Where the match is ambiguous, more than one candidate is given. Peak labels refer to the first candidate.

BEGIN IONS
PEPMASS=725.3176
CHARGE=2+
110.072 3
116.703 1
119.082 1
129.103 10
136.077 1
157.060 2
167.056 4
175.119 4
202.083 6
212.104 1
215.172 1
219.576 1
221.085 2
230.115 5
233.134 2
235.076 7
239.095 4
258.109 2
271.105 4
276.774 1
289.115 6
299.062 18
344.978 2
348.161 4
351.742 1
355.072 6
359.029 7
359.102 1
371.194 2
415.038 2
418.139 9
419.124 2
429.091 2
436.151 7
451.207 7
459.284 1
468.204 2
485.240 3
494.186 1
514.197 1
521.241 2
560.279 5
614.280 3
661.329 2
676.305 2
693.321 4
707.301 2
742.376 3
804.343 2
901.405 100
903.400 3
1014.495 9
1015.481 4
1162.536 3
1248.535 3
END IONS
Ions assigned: 175.119 -> y1, 560.279 -> y4, 804.343 -> y6, 901.405 -> y7, 451.207 -> y7²⁺, 1014.495 -> y8, 202.083 -> b2, 289.115 -> b3, 436.151 -> b4, 271.105 -> b3-H2O, 418.139 -> b4-H2O, 419.124 -> b4-NH3, 485.240 -> b5-CH4SO, 693.321 -> p-CH4SO²⁺, 230.115 -> internal EQ-CO, 235.076 -> internal SM[Oxidation], 258.109 -> internal EQ, 348.161 -> internal SM[Oxidation]L
Shortlist: {"SNSM[Oxidation]LPEDEQQR": "99%"}
PTMs: oxidation on M4 | Elemental formula: C56H92N18O25S | Monoisotopic mass: 1448.6202 Da | Precursor mass error: +0.3 ppm | Matched intensity: 63% | Cleavages seen: 7 of 11 | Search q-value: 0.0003 | Protein's organism: Enterobacter cloacae | Order not shown by the fragments: S1-N2, E7-D8, E9-Q11

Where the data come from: organism=Enterobacter cloacae. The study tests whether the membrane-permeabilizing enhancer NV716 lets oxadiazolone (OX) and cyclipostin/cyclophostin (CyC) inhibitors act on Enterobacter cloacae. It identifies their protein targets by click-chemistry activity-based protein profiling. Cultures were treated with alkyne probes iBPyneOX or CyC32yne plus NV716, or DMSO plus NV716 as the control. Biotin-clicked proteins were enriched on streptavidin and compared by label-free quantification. The protease here was trypsin. Measured on Q Exactive Plus. Fragments with a clear isotope pattern were recalculated as singly charged ions.